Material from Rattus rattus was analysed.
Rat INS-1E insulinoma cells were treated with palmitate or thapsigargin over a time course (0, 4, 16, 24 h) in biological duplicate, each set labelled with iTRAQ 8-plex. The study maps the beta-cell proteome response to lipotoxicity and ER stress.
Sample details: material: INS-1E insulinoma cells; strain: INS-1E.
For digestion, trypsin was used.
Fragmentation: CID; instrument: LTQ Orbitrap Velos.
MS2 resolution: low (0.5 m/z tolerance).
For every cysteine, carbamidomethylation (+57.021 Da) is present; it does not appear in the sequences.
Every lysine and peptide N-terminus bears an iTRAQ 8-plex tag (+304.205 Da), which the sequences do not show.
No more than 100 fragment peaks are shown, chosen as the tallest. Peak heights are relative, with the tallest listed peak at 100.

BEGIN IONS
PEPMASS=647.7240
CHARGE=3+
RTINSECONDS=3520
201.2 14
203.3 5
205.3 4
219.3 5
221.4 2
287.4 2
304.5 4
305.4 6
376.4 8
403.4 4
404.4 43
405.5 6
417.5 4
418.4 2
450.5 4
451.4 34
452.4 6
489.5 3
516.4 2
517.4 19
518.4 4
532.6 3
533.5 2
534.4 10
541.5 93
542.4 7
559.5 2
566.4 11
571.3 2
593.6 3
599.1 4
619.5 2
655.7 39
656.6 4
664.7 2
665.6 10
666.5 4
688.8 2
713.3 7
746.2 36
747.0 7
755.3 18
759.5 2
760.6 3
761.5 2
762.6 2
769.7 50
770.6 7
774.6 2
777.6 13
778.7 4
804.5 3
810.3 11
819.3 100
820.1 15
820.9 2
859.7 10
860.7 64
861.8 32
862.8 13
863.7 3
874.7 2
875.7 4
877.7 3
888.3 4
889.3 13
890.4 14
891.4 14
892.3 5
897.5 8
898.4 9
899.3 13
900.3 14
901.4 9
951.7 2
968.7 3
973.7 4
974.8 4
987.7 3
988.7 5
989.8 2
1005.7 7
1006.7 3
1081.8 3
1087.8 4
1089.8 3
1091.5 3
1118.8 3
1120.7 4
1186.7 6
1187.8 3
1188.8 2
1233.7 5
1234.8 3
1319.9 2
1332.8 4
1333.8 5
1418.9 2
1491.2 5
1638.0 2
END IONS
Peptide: VLDLDLFRVDK, very high, 99%
Monoisotopic mass: 1940.1556 Da; Precursor mass error: -2.8 ppm; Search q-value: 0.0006; Residues whose order the peaks leave open: none
Assignments:
  541.5 y6++
  860.7 b5+
  769.7 y10++
  404.4 b1+
  655.7 y8++
  746.2 b10++
  451.4 y1+
  861.8 b5+ isotope
  517.4 b2+
  566.4 y2+
  665.6 y3+
  376.4 a1+
  713.3 y9++
  405.5 b1+ isotope
  452.4 y1+ isotope
  973.7 b6+
  599.1 y7++
  518.4 b2+ isotope
  1120.7 b7+
  666.5 y3+ isotope
  489.5 a2+
  968.7 y5+
  1081.8 y6+
  688.8 b9++
  951.7 y5-NH3+